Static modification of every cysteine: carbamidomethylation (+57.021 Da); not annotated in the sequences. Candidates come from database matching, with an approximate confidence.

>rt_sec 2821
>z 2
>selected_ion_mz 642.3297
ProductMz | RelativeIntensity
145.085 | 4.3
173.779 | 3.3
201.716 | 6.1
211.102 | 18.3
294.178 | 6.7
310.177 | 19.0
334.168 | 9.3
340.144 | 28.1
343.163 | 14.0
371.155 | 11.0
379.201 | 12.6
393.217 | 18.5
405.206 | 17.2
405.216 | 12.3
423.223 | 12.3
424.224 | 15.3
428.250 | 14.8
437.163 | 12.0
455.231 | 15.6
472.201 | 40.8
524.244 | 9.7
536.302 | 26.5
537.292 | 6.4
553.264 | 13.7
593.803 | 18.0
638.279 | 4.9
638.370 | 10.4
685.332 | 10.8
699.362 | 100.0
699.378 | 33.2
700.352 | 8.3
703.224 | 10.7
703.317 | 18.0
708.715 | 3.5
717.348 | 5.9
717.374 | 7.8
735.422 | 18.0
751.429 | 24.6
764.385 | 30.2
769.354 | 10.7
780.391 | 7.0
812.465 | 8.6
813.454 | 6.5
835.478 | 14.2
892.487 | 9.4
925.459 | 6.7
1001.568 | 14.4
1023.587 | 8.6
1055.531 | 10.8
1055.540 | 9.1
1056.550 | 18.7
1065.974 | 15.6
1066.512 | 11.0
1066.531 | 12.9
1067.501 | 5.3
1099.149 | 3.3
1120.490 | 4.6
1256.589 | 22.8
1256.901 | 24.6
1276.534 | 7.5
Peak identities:
y2 294.178
y3 423.223
y4 536.302
y5 699.378
y6 812.465
y8 1055.540
b4 472.201
y3-H2O 405.216
y7-NH3^2+ 455.231
b3-H2O 340.144
int. VEN 343.163
int. YLEF 553.264
Sequence: EVENIYLEFK
Posterior probability: 99%
Monoisotopic mass: 1282.6445 Da
Precursor mass error: +0.3 ppm
Intensity explained: 25%
Cleavages seen: 6 of 9
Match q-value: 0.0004
Neutral mass: 1282.645 Da

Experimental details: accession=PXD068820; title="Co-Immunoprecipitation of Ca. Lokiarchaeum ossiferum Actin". The biological material was derived from Candidatus Lokiarchaeum ossiferum. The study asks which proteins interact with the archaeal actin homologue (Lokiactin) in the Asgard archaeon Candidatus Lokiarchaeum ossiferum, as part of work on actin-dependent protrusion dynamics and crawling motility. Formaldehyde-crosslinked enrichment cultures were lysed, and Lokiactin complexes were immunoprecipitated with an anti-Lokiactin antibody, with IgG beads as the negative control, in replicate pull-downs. The sample: material: formaldehyde-crosslinked cell lysate; treatment: IgG beads (control); extract: immunoprecipitation, on-bead digest. Protease for the digest: trypsin. Spectra were acquired on timsTOF HT.